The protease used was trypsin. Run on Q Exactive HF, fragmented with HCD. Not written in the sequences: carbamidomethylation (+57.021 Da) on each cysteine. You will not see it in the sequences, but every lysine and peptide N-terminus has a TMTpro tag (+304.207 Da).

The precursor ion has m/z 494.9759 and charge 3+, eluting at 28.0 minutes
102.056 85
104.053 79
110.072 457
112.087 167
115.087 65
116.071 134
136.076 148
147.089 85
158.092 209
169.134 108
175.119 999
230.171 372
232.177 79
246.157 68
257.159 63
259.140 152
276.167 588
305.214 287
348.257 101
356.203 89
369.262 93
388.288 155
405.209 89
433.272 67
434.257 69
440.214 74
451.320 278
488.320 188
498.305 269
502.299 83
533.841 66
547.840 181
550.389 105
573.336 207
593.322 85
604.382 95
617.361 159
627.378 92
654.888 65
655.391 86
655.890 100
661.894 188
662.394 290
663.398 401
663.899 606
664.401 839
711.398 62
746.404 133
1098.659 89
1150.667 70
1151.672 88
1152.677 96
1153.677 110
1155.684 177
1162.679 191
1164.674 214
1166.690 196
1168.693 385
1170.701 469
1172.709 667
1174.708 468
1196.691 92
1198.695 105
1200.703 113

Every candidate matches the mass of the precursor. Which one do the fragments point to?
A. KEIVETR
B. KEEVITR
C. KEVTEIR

Candidate B.

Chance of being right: 0.99
Explained peaks: 175.119 is y1+, 276.167 is y2+, 305.214 is cleaved tag, 498.305 is b3++, 158.092 is y1-NH3+, 488.320 is y4+, 547.840 is b4++, 112.087 is immonium R-NH3, 617.361 is y5+, 259.140 is y2-NH3+, 746.404 is y6+, 604.382 is b5++, 369.262 is b1++, 102.056 is immonium E